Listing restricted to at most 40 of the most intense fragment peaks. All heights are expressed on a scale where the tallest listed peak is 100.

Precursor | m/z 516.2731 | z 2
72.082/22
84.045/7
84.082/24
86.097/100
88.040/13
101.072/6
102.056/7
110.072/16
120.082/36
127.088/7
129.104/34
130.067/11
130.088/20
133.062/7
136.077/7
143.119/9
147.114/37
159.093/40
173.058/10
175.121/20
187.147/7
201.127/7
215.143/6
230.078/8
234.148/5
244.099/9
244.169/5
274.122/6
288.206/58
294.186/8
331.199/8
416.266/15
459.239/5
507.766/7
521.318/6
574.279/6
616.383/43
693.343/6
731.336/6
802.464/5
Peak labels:
86.097 imm(L/I)
616.383 y5
159.093 imm(W)
72.082 imm(V)
175.121 y1
416.266 y3
88.040 a1
173.058 b2
230.078 b3
201.127 internal TV
84.045 imm(Q-NH3)
101.072 imm(Q)
802.464 y6
Top candidate: DGGWTVIQR
Assignment confidence: firm
Other contenders: none
Chemical formula: C45H70N14O14; Calculated mass: 1030.5196 Da; Precursor mass error: +11.7 ppm; Intensity explained: 45%; Bond coverage: 5 of 8; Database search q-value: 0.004; From protein: Angiopoietin-related protein 4 (ANGPTL4, Q9BY76); Protein positions: 221-229; Species: Homo sapiens; Cleavage: one end was not made by the enzyme

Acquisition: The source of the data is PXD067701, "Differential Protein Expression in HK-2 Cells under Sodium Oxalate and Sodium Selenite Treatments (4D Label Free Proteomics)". Sample source (organism): Homo sapiens. Sample conditions: strain: HK-2; material: cells. The protein sample was treated with trypsin for digestion. How were the spectra acquired? On Q Exactive, using HCD.